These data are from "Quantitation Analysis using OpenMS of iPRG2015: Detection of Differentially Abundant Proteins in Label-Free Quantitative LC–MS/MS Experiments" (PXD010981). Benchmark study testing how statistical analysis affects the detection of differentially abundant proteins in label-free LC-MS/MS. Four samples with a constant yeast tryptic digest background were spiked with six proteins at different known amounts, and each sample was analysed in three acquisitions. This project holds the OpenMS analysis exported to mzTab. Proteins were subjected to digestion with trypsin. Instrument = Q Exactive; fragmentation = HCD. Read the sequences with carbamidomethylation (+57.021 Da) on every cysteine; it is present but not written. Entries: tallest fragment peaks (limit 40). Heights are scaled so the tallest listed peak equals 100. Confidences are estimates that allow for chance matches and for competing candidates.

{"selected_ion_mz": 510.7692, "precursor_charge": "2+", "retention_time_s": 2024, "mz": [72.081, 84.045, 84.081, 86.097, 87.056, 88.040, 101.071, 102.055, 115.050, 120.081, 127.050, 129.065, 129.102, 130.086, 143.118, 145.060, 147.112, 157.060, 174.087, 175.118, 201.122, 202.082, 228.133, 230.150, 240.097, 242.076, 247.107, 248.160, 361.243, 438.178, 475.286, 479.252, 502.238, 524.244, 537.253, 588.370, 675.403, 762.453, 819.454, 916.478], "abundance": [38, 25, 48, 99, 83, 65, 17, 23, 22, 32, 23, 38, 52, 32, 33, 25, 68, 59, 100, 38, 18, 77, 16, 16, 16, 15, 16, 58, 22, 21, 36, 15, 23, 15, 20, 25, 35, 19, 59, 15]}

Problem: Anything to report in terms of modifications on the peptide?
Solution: None to report.

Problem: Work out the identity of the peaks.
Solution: y1 = 147.112, y2 = 248.160, y3 = 361.243, y4 = 475.286, y5 = 588.370, y6 = 675.403, y8 = 819.454, b2 = 202.082, y1-18 = 129.102, y1-17 = 130.086, y2-18 = 230.150, b3-17 = 242.076, a1 = 87.056, a2 = 174.087, internal SG-18 = 127.050, internal SG = 145.060, internal SL = 201.122, internal LN = 228.133, K-17 immonium = 84.081, L/I immonium = 86.097

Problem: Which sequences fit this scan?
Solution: NSGSSLNLTK 99%

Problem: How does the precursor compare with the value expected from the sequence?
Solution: Computed m/z 510.7696, giving -0.9 ppm error.

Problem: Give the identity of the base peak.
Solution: m/z 174.087 is identified as a2, representing the first 2 residues (NS), charge 1+, minus CO.

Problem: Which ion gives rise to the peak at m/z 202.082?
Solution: What appears at m/z 202.082 is b2, namely the first 2 residues (NS), charge 1+.